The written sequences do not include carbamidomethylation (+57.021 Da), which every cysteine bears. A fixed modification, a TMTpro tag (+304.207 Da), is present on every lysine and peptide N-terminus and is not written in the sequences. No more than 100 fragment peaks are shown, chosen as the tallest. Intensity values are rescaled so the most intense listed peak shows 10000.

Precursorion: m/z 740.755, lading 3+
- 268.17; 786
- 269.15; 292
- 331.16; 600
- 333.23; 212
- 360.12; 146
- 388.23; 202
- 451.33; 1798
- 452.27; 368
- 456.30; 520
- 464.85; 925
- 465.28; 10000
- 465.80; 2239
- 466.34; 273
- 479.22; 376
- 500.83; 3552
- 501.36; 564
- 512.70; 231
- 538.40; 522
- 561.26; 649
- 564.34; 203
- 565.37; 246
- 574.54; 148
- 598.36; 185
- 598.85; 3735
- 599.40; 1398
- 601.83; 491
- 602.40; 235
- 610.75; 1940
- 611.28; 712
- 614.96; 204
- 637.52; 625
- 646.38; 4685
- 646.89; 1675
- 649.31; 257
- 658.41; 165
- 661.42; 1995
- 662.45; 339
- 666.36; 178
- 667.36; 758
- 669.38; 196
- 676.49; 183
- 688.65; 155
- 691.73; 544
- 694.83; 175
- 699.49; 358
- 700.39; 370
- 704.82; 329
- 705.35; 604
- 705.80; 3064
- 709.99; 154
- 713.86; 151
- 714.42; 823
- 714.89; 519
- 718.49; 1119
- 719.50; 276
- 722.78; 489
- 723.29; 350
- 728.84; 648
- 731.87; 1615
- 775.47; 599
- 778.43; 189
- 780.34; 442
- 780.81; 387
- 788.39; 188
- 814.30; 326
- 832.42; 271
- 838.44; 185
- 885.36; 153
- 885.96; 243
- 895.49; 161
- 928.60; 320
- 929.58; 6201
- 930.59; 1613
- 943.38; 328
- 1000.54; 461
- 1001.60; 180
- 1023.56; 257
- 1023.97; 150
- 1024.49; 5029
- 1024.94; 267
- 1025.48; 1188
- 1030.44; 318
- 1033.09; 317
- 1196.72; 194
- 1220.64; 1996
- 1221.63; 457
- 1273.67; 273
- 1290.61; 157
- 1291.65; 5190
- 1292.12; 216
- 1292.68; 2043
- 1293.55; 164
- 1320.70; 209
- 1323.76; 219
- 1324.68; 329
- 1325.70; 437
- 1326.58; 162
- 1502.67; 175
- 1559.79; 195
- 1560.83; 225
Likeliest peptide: FLTGDGEPVAPGGGPLK
Reliability: 99%
Alternative assignments: none
Mods: only the fixed ones
Formula: C89[13C]14H164N20[15N]4O29
Monoisotopic mass: 2219.2447 Da
Matched intensity: 64%
Backbone bonds with an ion: 14 of 16
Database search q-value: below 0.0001
Precursor neutral mass: 2219.243 Da
Matched peaks: y7++ = 465.28, y7 = 929.58, b10 = 1291.65, b7 = 1024.49, b10++ = 646.38, y10++ = 598.85, y8++ = 500.83, b9 = 1220.64, y3 = 661.42, b9++ = 610.75, y1 = 451.33, y7 M+1 = 930.59, y4 = 718.49, b12-H2O++ = 714.42, b8++ = 561.26, b4-H2O = 705.35, y5 = 775.47, b9-H2O++ = 601.83, y8 = 1000.54, b9 M+1 = 1221.63, y11 = 1325.70, y3 M+1 = 662.45, y4 M+1 = 719.50, b10-H2O = 1273.67, y6 = 832.42, b2 = 565.37, b14 M+1 = 1560.83, y2 = 564.34, y5++ = 388.23, b14 = 1559.79, y10 = 1196.72, b5 = 838.44, y8 M+1 = 1001.60, b3 = 666.36, y11 M+1 = 1326.58, b6 = 895.49

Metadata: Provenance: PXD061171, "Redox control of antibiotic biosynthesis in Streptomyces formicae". Source organism: Streptomyces formicae. Recorded for this sample: material: whole-cell biomass; medium: SFM agar; time: 5 days growth. The digestion used trypsin. The instrument was Orbitrap Eclipse, and the fragmentation method was CID. Fragment tolerance: 0.5 m/z.